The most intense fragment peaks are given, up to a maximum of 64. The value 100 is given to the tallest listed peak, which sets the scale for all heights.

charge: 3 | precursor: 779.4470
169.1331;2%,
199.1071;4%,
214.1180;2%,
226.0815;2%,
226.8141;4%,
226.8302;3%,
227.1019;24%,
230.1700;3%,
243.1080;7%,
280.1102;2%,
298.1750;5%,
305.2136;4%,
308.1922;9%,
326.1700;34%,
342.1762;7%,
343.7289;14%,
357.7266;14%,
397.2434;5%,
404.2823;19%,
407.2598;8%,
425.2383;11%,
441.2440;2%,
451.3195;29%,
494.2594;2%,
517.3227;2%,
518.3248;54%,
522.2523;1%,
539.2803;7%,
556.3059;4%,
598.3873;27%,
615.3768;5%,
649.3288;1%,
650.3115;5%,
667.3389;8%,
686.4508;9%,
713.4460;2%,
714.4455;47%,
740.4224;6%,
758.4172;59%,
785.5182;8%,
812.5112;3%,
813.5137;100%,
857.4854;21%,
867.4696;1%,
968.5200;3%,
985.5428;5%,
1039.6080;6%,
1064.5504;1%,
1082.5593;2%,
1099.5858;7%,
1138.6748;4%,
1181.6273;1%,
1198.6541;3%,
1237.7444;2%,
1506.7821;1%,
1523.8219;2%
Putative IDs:
1. (+304.21)-VNPVVPEVVNQVC(+57.02)FK(+304.21), probability 0.99
Modified residues: a TMTpro tag on the N-terminus, carbamidomethylation on C13 and a TMTpro tag on K15; Monoisotopic mass: 2335.3219 Da; Intensity explained: 84%; Bonds covered: 13 of 14; Measured neutral mass: 2335.319 Da
What each peak is: 199.1071: PE-CO internal, 214.1180: VN internal, 227.1019: PE internal, 243.1080: NQ internal, 305.2136: whole tag, 326.1700: VPE internal, 342.1762: VNQ internal, 404.2823: b1, 425.2383: VVPE internal, 441.2440: VVNQ internal, 451.3195: y1, 518.3248: b2, 539.2803: PEVVN internal, 598.3873: y2, 615.3768: b3, 667.3389: PEVVNQ internal, 686.4508: a4, 714.4455: b4, 758.4172: y3, 785.5182: a5, 813.5137: b5, 857.4854: y4, 968.5200: y5-NH3, 985.5428: y5, 1039.6080: b7, 1082.5593: y6-NH3, 1099.5858: y6, 1138.6748: b8, 1181.6273: y7-NH3, 1198.6541: y7, 1237.7444: b9, 1506.7821: y10-NH3, 1523.8219: y10

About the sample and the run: Proteins were proteolysed with trypsin. The mass spectrometer used for acquisition was Orbitrap Fusion Lumos.